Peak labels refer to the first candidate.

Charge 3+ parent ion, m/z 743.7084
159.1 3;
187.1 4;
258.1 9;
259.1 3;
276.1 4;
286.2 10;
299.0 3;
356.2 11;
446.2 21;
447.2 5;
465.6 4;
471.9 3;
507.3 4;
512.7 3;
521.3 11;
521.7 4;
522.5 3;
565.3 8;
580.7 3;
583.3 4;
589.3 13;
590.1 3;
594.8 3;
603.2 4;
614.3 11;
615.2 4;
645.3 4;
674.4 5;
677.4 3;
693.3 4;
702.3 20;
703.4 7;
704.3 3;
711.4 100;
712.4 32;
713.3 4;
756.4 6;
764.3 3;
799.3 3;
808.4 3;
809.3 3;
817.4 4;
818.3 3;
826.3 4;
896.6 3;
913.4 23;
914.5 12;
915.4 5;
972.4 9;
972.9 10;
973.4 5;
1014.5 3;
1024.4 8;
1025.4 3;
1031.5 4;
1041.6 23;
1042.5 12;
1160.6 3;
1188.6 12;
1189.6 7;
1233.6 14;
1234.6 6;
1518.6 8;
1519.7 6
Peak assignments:
711.4  y7
712.4  y7 iso1
1041.6  b8 or y10
913.4  y9 or b7
446.2  y4
702.3  b5 or b11^2
589.3  b4
1188.6  y11 or b9
356.2  y7^2
614.3  y6
521.3  y10^2 or b8^2
972.9  y17^2
286.2  b2
258.1  a2
1518.6  b12
1519.7  b12 iso1
447.2  y4 iso1
674.4  a5
615.2  y6 iso1
826.3  y8
590.1  b4 iso1
159.1  W immonium
764.3  y14^2
Best match: VWFRIPNQFQSDPPAPSDK 0.99
Modifications: none | Chemical formula: C103H149N27O29 | Theoretical neutral mass: 2228.1015 Da | Precursor mass error: +0.9 ppm | Cleavages seen: 7 of 18 | Source protein: Heme-binding protein 1 (HEBP1, Q9NRV9) | Location: 100-118 | Precursor neutral mass: 2228.103 Da

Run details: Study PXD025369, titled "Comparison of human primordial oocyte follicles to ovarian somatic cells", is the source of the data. Sampled organism(s): Homo sapiens. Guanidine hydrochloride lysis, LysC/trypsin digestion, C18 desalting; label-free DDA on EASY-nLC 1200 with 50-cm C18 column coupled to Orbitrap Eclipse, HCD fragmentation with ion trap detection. Recorded for this sample: clinical group: ovarian surgery patients. Protease used: trypsin. Measured on Orbitrap Eclipse (HCD). Fragment masses are of low resolution, good to about 0.5 m/z.